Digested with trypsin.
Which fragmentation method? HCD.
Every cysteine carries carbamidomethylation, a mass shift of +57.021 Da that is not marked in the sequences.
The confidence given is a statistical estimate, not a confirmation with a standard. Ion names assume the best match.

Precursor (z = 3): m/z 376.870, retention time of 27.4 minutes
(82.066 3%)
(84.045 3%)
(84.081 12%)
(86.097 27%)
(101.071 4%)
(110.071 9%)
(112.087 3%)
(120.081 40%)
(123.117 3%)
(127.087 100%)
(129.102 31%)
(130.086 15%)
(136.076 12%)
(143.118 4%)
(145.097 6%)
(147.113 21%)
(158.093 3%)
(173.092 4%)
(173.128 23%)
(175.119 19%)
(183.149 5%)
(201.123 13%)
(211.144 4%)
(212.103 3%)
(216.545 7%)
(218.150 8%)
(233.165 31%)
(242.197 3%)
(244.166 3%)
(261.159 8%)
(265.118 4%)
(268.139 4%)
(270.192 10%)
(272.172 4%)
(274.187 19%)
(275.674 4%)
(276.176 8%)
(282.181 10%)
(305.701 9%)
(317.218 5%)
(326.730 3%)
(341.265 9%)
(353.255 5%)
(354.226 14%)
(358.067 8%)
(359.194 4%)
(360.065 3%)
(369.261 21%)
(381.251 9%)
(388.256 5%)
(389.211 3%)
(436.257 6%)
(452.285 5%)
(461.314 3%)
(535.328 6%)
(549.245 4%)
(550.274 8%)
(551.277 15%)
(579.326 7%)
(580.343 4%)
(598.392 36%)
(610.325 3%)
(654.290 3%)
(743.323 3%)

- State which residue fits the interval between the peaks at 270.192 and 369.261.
  Gap 99.069: valine (V), residue mass 99.068.

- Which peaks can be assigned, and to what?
  175.12 = y1 +R | 274.19 = y2 +V | 389.21 = y3 +D | 549.25 = y4 +C | 270.19 = b2 +RL | 369.26 = b3 +V | 158.09 = y1-NH3 | 127.09 = b2-NH3(2+) | 242.20 = a2 | 341.27 = a3 | 86.10 = immonium L/I | 112.09 = immonium R-NH3

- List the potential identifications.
  * RLVPNCDVR [confident]

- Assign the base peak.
  The peak at m/z 127.087 belongs to b2-NH3(2+), i.e. the first 2 residues (RL), charge 2+ after loss of ammonia.